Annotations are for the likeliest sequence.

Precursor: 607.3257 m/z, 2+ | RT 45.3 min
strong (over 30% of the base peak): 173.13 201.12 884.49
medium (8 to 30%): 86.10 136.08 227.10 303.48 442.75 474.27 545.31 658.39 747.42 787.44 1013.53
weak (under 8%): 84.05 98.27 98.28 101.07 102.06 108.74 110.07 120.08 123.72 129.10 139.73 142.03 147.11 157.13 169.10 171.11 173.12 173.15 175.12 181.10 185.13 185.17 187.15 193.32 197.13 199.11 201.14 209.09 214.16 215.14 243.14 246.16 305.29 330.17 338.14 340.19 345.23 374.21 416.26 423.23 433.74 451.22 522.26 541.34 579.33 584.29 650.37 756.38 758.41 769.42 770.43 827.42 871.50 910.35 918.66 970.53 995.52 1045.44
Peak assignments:
| m/z | ion |
|---|---|
| 884.49 | y8 |
| 173.13 | a2 |
| 201.12 | b2 |
| 658.39 | y6 |
| 545.31 | y5 |
| 442.75 | y8^2+ |
| 787.44 | y7 |
| 227.10 | EP internal |
| 1013.53 | y9 |
| 86.10 | imm L/I |
| 474.27 | y4 |
| 199.11 | EP-28 internal |
| 345.23 | y3 |
| 102.06 | imm E |
| 175.12 | y1 |
| 330.17 | b3 |
| 243.14 | LE internal |
| 246.16 | y2 |
| 995.52 | y9-18 |
| 340.19 | LEP internal |
| 215.14 | LE-28 internal |
| 84.05 | imm E-18 |
| 209.09 | EP-18 internal |
| 157.13 | LA-28 internal |
| 769.42 | y7-18 |
| 171.11 | VA internal |
| 185.13 | LA internal |
| 433.74 | y8-18^2+ |
Call: SLEPELAEVAR
Certainty: 99%
Other possibilities: nothing close
Modified residues: none; Formula: C52H88N14O19; Precursor error: +1.5 ppm; Cleavages seen: 9 of 10; Source protein: SD04017p (Dmel\CG1902, Q7K1M4); Residues: 6-16; Taxon: Drosophila melanogaster; Neutral mass: 1212.637 Da; Order not shown by the fragments: S1-L2

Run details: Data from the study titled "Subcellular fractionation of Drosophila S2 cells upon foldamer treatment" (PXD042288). The sample was prepared from Drosophila melanogaster. Peptides were generated by digestion with trypsin. Instrument = Q Exactive HF; fragmentation = HCD.